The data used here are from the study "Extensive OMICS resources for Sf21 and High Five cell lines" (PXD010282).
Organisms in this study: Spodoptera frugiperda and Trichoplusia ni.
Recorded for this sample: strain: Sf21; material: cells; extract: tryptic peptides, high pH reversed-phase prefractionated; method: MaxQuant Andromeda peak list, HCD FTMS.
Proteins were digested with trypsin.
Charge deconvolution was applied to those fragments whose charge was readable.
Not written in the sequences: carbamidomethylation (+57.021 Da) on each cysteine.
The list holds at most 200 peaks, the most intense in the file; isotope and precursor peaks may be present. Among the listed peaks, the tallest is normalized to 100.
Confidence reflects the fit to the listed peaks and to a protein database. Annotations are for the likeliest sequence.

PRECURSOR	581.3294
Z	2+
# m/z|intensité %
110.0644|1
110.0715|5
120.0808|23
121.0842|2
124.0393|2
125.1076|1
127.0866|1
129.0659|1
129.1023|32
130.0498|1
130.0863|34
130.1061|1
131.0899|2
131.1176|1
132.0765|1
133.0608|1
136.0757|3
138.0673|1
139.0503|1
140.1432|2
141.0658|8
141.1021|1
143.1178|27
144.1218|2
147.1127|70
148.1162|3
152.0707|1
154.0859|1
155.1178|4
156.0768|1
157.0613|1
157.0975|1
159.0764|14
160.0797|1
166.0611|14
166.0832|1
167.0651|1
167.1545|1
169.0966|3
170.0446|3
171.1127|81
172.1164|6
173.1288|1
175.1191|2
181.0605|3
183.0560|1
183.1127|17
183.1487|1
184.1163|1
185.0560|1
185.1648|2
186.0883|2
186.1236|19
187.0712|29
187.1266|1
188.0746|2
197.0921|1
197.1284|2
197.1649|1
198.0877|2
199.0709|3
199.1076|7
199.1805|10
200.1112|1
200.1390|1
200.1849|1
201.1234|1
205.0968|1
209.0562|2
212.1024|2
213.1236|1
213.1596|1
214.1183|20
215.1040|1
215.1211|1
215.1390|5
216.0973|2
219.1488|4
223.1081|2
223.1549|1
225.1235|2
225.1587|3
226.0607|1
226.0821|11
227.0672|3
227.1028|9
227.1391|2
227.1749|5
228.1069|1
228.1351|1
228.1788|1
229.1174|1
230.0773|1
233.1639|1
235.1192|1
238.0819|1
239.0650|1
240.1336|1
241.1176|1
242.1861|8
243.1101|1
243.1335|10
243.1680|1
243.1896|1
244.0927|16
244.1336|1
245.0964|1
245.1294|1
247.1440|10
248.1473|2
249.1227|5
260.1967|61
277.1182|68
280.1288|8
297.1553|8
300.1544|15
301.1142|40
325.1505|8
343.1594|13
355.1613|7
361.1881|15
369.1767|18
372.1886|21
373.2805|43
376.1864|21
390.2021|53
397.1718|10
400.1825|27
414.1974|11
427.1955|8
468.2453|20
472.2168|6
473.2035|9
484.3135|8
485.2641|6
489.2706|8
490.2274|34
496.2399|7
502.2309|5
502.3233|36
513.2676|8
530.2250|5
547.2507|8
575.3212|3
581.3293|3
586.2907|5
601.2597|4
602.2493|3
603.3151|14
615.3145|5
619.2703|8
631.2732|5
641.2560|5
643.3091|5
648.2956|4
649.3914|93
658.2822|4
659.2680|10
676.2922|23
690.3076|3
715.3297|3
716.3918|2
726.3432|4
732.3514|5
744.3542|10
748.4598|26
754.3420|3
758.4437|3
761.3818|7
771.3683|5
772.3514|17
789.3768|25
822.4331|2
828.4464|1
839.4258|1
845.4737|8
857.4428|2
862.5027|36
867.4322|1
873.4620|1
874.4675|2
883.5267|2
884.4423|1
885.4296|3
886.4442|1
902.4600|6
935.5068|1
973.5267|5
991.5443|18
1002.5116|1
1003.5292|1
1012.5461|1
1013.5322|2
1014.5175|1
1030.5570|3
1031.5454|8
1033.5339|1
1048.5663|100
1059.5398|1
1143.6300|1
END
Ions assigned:
Imm-F 120.0808
Imm-F M+1 121.0842
y1-H2O 129.1023
y1-NH3 130.0863
y1-H2O M+1 130.1061
y1-NH3 M+1 131.0899
a2 143.1178
a2 M+1 144.1218
y1 147.1127
y1 M+1 148.1162
internal GE-CO 159.0764
internal GE-CO M+1 160.0797
b2 171.1127
b2 M+1 172.1164
internal NV-CO 186.1236
internal GE 187.0712
internal NV-CO M+1 187.1266
internal GE M+1 188.0746
internal II-CO 199.1805
internal II-CO M+1 200.1849
internal NV 214.1183
internal NV M+1 215.1211
internal EI-CO 215.1390
internal EN-CO 216.0973
internal VF-CO 219.1488
internal EI-H2O 225.1235
internal EN-H2O 226.0821
internal II 227.1749
internal II M+1 228.1788
y2-H2O 242.1861
internal EI 243.1335
y2-NH3 243.1680
internal EN 244.0927
internal EN M+1 245.0964
internal VF 247.1440
internal VF M+1 248.1473
internal FE-CO 249.1227
y2 260.1967
internal FE 277.1182
b3 300.1544
internal GEN 301.1142
internal ENV-H2O 325.1505
internal ENV 343.1594
internal NVF 361.1881
internal FEI-H2O 372.1886
y3 373.2805
internal VFE 376.1864
internal FEI 390.2021
b4-NH3 397.1718
internal GENV 400.1825
b4 414.1974
y4-H2O 484.3135
internal VFEI 489.2706
internal ENVF 490.2274
b5-NH3 496.2399
y4 502.3233
b5 513.2676
p++ 581.3293
b6-NH3 643.3091
y5 649.3914
y6 748.4598
a7 761.3818
b7-H2O 771.3683
b7-NH3 772.3514
b7 789.3768
y7-NH3 845.4737
y7 862.5027
a8 874.4675
b8-H2O 884.4423
b8-NH3 885.4296
b8 902.4600
y8-H2O 973.5267
y8 991.5443
y9-H2O 1030.5570
y9-NH3 1031.5454
y9 1048.5663
Top hit: IGENVFEIIK - 99%
PTMs: none
Chemical formula: C54H88N12O16
Calculated mass: 1160.6441 Da
Matched intensity: 78%
Bond coverage: 9 of 9
Neutral mass: 1160.644 Da
Stretches of unproven order: none